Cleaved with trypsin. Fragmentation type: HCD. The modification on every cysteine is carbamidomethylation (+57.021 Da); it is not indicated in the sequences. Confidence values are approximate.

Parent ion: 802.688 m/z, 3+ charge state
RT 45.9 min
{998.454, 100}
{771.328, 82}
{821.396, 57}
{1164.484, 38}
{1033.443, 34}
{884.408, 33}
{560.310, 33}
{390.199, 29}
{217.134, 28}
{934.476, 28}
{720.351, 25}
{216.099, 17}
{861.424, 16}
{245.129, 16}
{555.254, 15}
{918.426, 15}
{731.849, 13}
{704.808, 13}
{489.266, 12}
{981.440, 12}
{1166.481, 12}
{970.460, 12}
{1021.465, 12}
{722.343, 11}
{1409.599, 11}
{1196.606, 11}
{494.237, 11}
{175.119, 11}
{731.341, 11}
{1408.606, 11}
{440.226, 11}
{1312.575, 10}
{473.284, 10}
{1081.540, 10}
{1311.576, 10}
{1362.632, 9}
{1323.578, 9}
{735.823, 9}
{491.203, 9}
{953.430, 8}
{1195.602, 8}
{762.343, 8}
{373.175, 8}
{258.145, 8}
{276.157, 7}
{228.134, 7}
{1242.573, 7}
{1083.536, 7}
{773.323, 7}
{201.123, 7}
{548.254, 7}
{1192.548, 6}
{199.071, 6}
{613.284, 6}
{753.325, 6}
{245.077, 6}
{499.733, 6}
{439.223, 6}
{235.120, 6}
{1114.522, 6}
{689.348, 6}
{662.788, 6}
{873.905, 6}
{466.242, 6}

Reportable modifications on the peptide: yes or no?
No, none to report.

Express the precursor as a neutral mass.
2405.042 Da, obtained as 3 × (m/z − 1.00728).

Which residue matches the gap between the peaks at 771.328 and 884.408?
Here the gap is 113.080, a match for leucine or isoleucine (L/I) with its residue mass of 113.084.

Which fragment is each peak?
276.16 -> y2; 390.20 -> y3; 489.27 -> y4; 560.31 -> y5; 689.35 -> y6; 918.43 -> y8; 1033.44 -> y9; 1164.48 -> y10; 1408.61 -> y12; 704.81 -> y12(2+); 440.23 -> b4; 555.25 -> b5; 771.33 -> b7; 884.41 -> b8; 998.45 -> b9; 499.73 -> b9(2+); 548.25 -> b10(2+); 1242.57 -> b11; 258.15 -> y2-H2O; 373.18 -> y3-NH3; 753.33 -> b7-H2O; 981.44 -> b9-NH3; 613.28 -> b11-NH3(2+); 735.82 -> b13-H2O(2+); 970.46 -> a9; 217.13 -> internal PF-CO; 228.13 -> internal LN; 245.13 -> internal PF; 1409.60 -> y12 iso1

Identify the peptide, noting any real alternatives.
RPADDTDLNPFMDDNEAVNEK
Estimated probability: 0.99
Another precursor seems to contribute: ADGIHPNGVCSTNFLTCSGGIAR, 3+, precursor 802.05. Ions: 175.12 -> y1; 473.28 -> y5; 494.24 -> b5; 720.35 -> y7; 821.40 -> y8; 861.42 -> b9; 934.48 -> y9; 1323.58 -> b13